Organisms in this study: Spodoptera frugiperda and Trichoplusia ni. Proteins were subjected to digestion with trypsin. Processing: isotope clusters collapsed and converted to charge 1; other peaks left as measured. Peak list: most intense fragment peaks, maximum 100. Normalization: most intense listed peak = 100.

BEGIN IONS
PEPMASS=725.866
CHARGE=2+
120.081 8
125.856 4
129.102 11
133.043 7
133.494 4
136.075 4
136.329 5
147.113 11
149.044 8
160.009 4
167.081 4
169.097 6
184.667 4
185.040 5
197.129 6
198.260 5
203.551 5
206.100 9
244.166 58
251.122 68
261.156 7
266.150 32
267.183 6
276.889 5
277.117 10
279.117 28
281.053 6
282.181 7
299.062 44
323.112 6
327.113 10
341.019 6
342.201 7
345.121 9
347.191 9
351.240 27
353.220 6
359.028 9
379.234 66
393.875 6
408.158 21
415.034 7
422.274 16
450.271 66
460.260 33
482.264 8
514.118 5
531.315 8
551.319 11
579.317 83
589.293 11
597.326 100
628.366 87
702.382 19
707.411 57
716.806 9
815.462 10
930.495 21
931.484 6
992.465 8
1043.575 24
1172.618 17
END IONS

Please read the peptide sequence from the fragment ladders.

Given a precursor m/z of 725.866 and a charge of 2+, the neutral mass equals 1449.717 Da.

Take water plus a proton (19.018) as the start and read the y series from the C-terminus:
y1 147.113: +128.095 = K
y2 261.156: +114.043 = N
y4 460.260: +199.104 = a gap that could be A + Q
y5 589.293: +129.033 = E
y6 702.382: +113.089 = L/I
y7 815.462: +113.080 = L/I
y8 930.495: +115.033 = D
y9 1043.575: +113.080 = L/I
y10 1172.618: +129.043 = E
Final y -> MH+: 278.11 = a gap that could be D + Y, or F + M

Reading from the N-terminal end, the b series starts at a proton (1.007):
b2 279.117: +278.110 = a gap that could be D + Y, or F + M
b3 408.158: +129.041 = E

The steps fix [278.110 Da]ELDLLE[199.104 Da]NK, where a mass stands for residues that they leave open. Leu and Ile weigh the same, so both are written L.

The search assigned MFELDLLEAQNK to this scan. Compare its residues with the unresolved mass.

Gap 278.110 -> MF (278.109)
Gap 199.104 -> AQ (199.096)
Its calculated mass is 1449.717 Da, and the precursor gives 1449.717.

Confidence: 99%
Peak annotations: 251.12 is a(2); 460.26 is y(4); 279.12 is b(2); 1043.58 is y(9); 408.16 is b(3); 930.50 is y(8); 702.38 is y(6); 1172.62 is y(10); 589.29 is y(5); 129.10 is y(1)-H2O; 147.11 is y(1); 815.46 is y(7); 120.08 is immonium F; 342.20 is internal LDL; 261.16 is y(2)